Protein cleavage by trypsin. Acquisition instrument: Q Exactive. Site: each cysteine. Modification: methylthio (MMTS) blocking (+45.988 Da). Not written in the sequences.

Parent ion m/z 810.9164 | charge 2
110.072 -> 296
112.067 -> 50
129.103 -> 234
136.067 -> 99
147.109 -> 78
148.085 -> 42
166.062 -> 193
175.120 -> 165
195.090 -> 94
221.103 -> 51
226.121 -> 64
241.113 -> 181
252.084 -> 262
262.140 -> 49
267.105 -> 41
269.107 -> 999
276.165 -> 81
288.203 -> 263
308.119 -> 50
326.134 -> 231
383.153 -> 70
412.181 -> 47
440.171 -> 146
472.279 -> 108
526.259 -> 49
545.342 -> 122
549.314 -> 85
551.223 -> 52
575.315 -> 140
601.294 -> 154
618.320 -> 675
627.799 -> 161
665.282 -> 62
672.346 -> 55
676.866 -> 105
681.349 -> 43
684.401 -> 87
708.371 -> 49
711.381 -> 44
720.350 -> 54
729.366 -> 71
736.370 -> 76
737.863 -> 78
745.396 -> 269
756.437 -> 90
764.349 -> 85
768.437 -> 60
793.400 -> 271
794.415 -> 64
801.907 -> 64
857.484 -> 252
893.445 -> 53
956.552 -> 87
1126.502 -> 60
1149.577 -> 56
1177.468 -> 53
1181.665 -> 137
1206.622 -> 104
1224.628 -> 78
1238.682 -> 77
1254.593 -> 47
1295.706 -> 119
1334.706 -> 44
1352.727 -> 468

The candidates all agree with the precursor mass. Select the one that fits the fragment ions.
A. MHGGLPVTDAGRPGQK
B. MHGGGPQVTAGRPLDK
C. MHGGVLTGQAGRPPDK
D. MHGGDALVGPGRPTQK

Select B (MHGGGPQVTAGRPLDK).

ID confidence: 99%
Peak assignments: H immonium (110.072) | y1-H2O (129.103) | PQ internal (226.121) | a2 (241.113) | y2 (262.140) | b2 (269.107) | b3-H2O (308.119) | b4 (383.153) | b5 (440.171) | y4 (472.279) | b7 (665.282) | y14++ (676.866) | b15++ (737.863) | y15++ (745.396) | y7 (756.437) | b8 (764.349) | prec-H2O++ (801.907) | y8 (857.484) | y9 (956.552) | y11 (1181.665) | y12 (1238.682) | y13 (1295.706) | y14-H2O (1334.706) | y14 (1352.727)